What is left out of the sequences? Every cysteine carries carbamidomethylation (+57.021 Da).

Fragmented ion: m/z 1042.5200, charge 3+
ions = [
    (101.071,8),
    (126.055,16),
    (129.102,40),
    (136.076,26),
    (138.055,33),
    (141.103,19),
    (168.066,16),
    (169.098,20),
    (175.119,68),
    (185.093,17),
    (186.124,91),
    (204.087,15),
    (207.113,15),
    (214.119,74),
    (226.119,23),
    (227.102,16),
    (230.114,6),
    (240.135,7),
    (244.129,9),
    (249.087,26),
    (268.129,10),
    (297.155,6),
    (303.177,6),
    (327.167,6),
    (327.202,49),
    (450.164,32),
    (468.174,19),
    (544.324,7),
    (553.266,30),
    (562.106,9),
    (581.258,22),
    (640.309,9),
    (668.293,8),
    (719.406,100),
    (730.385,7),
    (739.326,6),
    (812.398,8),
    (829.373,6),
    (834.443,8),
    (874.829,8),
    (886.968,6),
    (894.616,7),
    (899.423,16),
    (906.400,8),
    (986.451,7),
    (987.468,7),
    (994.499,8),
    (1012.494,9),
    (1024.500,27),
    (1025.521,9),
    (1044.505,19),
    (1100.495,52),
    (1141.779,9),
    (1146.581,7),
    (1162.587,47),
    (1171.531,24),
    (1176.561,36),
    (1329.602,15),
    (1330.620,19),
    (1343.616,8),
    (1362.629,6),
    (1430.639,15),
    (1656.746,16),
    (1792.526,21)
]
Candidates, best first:
- NVLLNSLQKEDKSPETGTAGGSSTASYSAGR, confident
Elemental formula: C129H213N39O51 | Calculated monoisotopic mass: 3124.5273 Da | Bond coverage: 15 of 30 | From protein: Biorientation of chromosomes in cell division protein 1-like 1 (BOD1L1, Q8NFC6) | Taxon: Homo sapiens | Precursor neutral mass: 3124.538 Da
Fragment annotation: 101.071 -> imm(Q), 136.076 -> imm(Y), 175.119 -> y1+, 185.093 -> internal-SP, 186.124 -> a2+, 214.119 -> b2+, 227.102 -> internal-PE, 230.114 -> internal-GTA, 244.129 -> internal-DK, 303.177 -> y3+, 327.202 -> b3+, 553.266 -> y5+, 640.309 -> y6+, 812.398 -> y8+, 899.423 -> y9+, 986.451 -> y10+, 1100.495 -> y12+, 1171.531 -> y13+, 1329.602 -> y15+, 1343.616 -> y27++, 1430.639 -> y16+, 1656.746 -> y18+

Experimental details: Sample species: Homo sapiens. Protease for the digest: trypsin. The peptide ions were fragmented by HCD.